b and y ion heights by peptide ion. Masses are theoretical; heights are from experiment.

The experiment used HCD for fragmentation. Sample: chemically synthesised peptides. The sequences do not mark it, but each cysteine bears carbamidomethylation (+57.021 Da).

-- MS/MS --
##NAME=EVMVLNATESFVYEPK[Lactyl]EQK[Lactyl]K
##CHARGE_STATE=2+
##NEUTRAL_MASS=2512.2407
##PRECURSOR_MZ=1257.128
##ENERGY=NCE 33
idx|m/z|I|Annotation
1|147.11|229|y1
2|229.12|307|b2
3|347.23|122|y2
4|360.16|194|b3
5|459.23|227|b4
6|572.31|153|b5
7|901.50|747|y6
8|1193.60|181|y8
9|1292.67|194|y9
10|1439.74|1000|y10

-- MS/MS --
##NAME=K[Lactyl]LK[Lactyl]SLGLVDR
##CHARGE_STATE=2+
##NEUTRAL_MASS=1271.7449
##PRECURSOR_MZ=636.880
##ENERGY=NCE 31
idx|m/z|I|Annotation
1|175.12|524|y1
2|280.16|2|y5^2
3|290.15|107|y2
4|314.21|320|b2
5|389.21|134|y3
6|480.28|48|y8^2
7|492.31|1|b8^2
8|502.30|46|y4
9|514.32|410|b3
10|536.82|27|y9^2
11|559.32|302|y5
12|601.36|134|b4
13|672.40|234|y6
14|714.44|62|b5
15|759.44|783|y7
16|771.46|8|b6
17|959.55|1000|y8
18|983.61|2|b8
19|1072.64|202|y9
20|1098.64|3|b9

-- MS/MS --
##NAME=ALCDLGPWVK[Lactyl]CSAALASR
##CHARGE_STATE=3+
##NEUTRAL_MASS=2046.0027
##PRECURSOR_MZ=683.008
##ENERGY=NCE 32
idx|m/z|I|Annotation
1|175.12|541|y1
2|185.13|362|b2
3|262.15|210|y2
4|294.68|25|y6^2
5|333.19|290|y3
6|446.27|196|y4
7|517.31|242|y5
8|518.27|70|y9^2
9|567.80|15|y10^2
10|588.35|216|y6
11|606.81|14|b10^2
12|630.29|43|b6
13|660.84|36|y11^2
14|675.38|1000|y7
15|730.34|51|b12^2
16|835.41|13|y8
17|893.44|401|b16^2
18|913.42|44|b8
19|1012.49|167|b9

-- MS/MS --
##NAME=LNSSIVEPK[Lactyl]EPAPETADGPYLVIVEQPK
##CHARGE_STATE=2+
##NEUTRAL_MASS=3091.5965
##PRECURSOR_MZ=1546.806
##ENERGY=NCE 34
idx|m/z|I|Annotation
1|147.11|70|y1
2|228.13|89|b2
3|244.17|184|y2
4|501.27|1000|y4
5|713.42|104|y6
6|1242.71|387|y11
7|1357.74|80|y12
8|1755.92|180|y16
9|1924.01|214|y18

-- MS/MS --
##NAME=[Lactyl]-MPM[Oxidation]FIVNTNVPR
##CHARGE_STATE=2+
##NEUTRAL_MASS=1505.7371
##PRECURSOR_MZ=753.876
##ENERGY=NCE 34
idx|m/z|I|Annotation
1|175.12|185|y1
2|272.17|496|y2
3|371.24|76|y3
4|485.28|97|y4
5|586.33|121|y5
6|700.37|444|y6
7|799.44|1000|y7
8|912.53|795|y8
9|1059.59|223|y9

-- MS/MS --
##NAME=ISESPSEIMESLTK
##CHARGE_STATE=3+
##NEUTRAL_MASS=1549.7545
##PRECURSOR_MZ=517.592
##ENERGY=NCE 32
idx|m/z|I|Annotation
1|147.11|278|y1
2|201.12|315|b2
3|248.16|321|y2
4|289.16|51|y5^2
5|330.17|129|b3
6|361.24|17|y3
7|411.23|85|y7^2
8|417.20|104|b4
9|448.28|253|y4
10|514.25|111|b5
11|577.32|152|y5
12|601.28|159|b6
13|611.31|81|y11^2
14|708.36|1000|y6
15|730.33|286|b7
16|821.44|99|y7
17|1037.52|80|y9

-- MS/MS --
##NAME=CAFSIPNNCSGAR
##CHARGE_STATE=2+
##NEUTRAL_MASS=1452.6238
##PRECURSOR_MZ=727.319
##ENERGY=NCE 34
idx|m/z|I|Annotation
1|175.12|75|y1
2|232.08|211|b2
3|303.18|16|y3
4|379.14|156|b3
5|390.21|10|y4
6|438.19|39|y8^2
7|466.18|53|b4
8|550.24|12|y5
9|664.28|18|y6
10|778.33|27|y7
11|875.38|1000|y8
12|988.46|69|y9
13|1075.49|167|y10
14|1222.56|102|y11

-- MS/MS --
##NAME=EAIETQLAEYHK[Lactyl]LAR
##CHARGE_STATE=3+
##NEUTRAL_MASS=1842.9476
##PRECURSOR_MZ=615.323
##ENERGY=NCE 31
idx|m/z|I|Annotation
1|175.12|603|y1
2|201.09|984|b2
3|246.16|324|y2
4|314.17|274|b3
5|348.71|118|y5^2
6|430.24|274|y6^2
7|443.21|62|b4
8|494.76|174|y7^2
9|530.28|834|y8^2
10|559.36|522|y4
11|586.82|902|y9^2
12|650.85|285|y10^2
13|672.32|87|b6
14|696.42|528|y5
15|701.38|1000|y11^2
16|743.36|17|b12^2
17|765.90|693|y12^2
18|785.40|21|b7
19|822.44|100|y13^2
20|856.44|4|b8
21|857.96|25|y14^2
22|859.48|636|y6
23|985.48|50|b9
24|988.52|766|y7
25|1059.56|902|y8
26|1172.64|443|y9
27|1300.70|27|y10
28|1401.75|9|y11

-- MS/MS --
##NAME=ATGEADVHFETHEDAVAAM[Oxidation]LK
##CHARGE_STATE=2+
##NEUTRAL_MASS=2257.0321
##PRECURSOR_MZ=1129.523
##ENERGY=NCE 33
idx|m/z|I|Annotation
1|147.11|348|y1
2|260.20|264|y2
3|359.16|283|b4
4|407.23|389|y3
5|478.27|419|y4
6|545.22|253|b6
7|549.31|420|y5
8|644.29|137|b7
9|648.37|141|y6
10|712.81|135|b13^2
11|719.41|205|y7
12|770.32|617|b14^2
13|781.35|834|b8
14|805.84|1000|b15^2
15|807.88|140|y14^2
16|855.37|491|b16^2
17|857.42|119|y15^2
18|890.89|539|b17^2
19|926.41|373|b18^2
20|928.42|472|b9
21|1057.46|360|b10
22|1158.51|339|b11
23|1201.59|247|y11
24|1330.63|206|y12
25|1539.63|279|b14
26|1610.67|196|b15
27|1709.74|228|b16
28|1780.78|196|b17

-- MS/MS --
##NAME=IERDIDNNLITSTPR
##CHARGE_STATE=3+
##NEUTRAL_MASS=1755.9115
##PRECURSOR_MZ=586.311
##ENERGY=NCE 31
idx|m/z|I|Annotation
1|175.12|527|y1
2|243.13|60|b2
3|272.17|229|y2
4|281.15|16|y5^2
5|337.70|8|y6^2
6|371.69|6|b6^2
7|373.22|29|y3
8|399.24|56|b3
9|428.71|21|b7^2
10|460.25|204|y4
11|485.73|141|b8^2
12|514.26|11|b4
13|542.28|41|b9^2
14|561.30|1000|y5
15|627.35|35|b5
16|674.38|556|y6
17|742.37|68|b6
18|743.38|78|b13^2
19|787.47|88|y7
20|822.42|4|y14^2
21|856.42|90|b7
22|901.51|13|y8
23|970.46|304|b8
24|1083.54|150|b9
25|1196.63|5|b10

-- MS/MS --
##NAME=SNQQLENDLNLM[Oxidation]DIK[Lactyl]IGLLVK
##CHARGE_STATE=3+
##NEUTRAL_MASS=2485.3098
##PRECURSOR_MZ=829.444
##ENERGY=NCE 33
idx|m/z|I|Annotation
1|147.11|667|y1
2|202.08|327|b2
3|246.18|434|y2
4|330.14|360|b3
5|359.27|411|y3
6|458.20|422|b4
7|472.35|149|y4
8|529.37|962|y5
9|571.28|367|b5
10|642.45|687|y6
11|700.33|232|b6
12|842.57|1000|y7
13|929.40|212|b8
14|955.66|335|y8
15|1042.48|136|b9
16|1064.53|96|b18^2
17|1070.68|869|y9
18|1156.52|94|b10
19|1217.72|518|y10
20|1330.80|192|y11

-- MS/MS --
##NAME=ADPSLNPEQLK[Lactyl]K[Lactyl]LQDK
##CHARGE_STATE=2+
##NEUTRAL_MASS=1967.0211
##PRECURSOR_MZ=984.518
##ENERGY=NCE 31
idx|m/z|I|Annotation
1|147.11|934|y1
2|187.07|153|b2
3|262.14|488|y2
4|390.20|288|y3
5|484.24|284|b5
6|503.28|399|y4
7|598.28|287|b6
8|633.32|76|b11^2
9|695.34|39|b7
10|703.40|483|y5
11|733.38|189|b12^2
12|824.38|167|b8
13|891.49|292|y14^2
14|903.51|201|y6
15|911.47|106|b15^2
16|1016.60|123|y7
17|1065.52|11|b10
18|1144.66|155|y8
19|1370.75|1000|y10
20|1465.75|26|b12
21|1484.80|290|y11
22|1821.92|45|b15

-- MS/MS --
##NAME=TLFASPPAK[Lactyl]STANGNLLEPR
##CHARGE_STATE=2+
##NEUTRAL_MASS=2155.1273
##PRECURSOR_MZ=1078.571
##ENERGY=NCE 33
idx|m/z|I|Annotation
1|175.12|154|y1
2|215.14|268|b2
3|272.17|505|y2
4|362.21|116|b3
5|401.21|96|y3
6|514.30|164|y4
7|627.38|60|y5
8|770.41|97|y14^2
9|798.45|62|y7
10|818.94|1000|y15^2
11|912.49|69|y8
12|983.53|66|y9
13|1084.57|96|y10
14|1171.61|321|y11
15|1371.72|102|y12
16|1442.76|101|y13
17|1539.81|321|y14
18|1636.87|553|y15
19|1723.90|112|y16

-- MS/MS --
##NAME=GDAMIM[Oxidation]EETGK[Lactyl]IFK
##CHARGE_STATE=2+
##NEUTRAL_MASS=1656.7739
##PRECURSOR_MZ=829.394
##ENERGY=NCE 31
idx|m/z|I|Annotation
1|147.11|355|y1
2|173.06|51|b2
3|244.09|1000|b3
4|294.18|341|y2
5|375.13|398|b4
6|407.27|59|y3
7|585.79|46|y9^2
8|607.38|61|y4
9|635.25|42|b6
10|642.33|10|y10^2
11|664.40|164|y5
12|756.34|40|b13^2
13|765.45|215|y6
14|894.49|161|y7
15|1023.54|346|y8
16|1170.57|319|y9
17|1283.66|205|y10